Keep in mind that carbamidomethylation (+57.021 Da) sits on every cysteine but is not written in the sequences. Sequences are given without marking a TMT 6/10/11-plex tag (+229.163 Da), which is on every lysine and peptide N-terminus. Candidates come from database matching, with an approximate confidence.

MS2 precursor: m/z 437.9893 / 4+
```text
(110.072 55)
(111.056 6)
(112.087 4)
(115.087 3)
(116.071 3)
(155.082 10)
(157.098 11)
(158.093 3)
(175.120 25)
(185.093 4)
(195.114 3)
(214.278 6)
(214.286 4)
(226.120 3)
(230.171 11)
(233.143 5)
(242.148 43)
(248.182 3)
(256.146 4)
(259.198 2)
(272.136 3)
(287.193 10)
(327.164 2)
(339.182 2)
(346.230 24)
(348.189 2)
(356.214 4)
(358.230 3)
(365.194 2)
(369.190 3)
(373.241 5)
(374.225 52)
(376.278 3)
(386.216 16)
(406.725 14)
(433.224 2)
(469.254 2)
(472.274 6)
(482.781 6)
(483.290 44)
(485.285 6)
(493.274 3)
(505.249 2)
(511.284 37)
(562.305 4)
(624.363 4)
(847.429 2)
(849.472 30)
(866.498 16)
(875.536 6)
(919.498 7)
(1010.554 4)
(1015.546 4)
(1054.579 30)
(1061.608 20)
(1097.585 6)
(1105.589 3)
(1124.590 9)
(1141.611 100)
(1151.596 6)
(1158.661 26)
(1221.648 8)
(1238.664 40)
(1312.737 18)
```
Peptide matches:
#1 GSHPSSTPQRVPNR - 0.99
Calculated mass: 1747.9281 Da; Share of listed intensity explained: 71%; Backbone bonds with an ion: 9 of 13; Protein: Spermatogenesis-associated protein 20 (SPATA20, Q8TB22); Location: 51-64; Organism: Homo sapiens; Measured neutral mass: 1747.928 Da; Residues the ladder does not order: S6-T7, P8-R10, P12-N13
Peak assignments: 110.072 is imm. H, 112.087 is imm. R-NH3, 157.098 is int PS-CO, 158.093 is y1-NH3, 175.120 is y1, 185.093 is int PS, 226.120 is int PQ, 230.171 is whole tag, 256.146 is b3++, 259.198 is a1, 272.136 is y2-NH3, 287.193 is b1, 339.182 is b5-H2O++, 346.230 is a2, 348.189 is b5++, 356.214 is b2-H2O, 369.190 is y3-NH3, 374.225 is b2, 386.216 is y3, 433.224 is b7-H2O++, 483.290 is a3, 485.285 is y4, 493.274 is b3-H2O, 511.284 is b3, 562.305 is y10-H2O++, 624.363 is y5-NH3, 849.472 is y7-NH3, 866.498 is y7, 1054.579 is y9, 1124.590 is y10-NH3, 1141.611 is y10, 1221.648 is y11-NH3, 1238.664 is y11

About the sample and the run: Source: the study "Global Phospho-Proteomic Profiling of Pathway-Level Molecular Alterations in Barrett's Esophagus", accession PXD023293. Origin (species): Homo sapiens. Conditions of this sample: material: esophageal biopsy; multiplexed: Barrett's esophagus, paired adjacent normal and non-Barrett's control biopsies. Enzyme: trypsin. Source instrument: Q Exactive HF-X. The software merged each recognised isotope cluster into one peak at charge 1.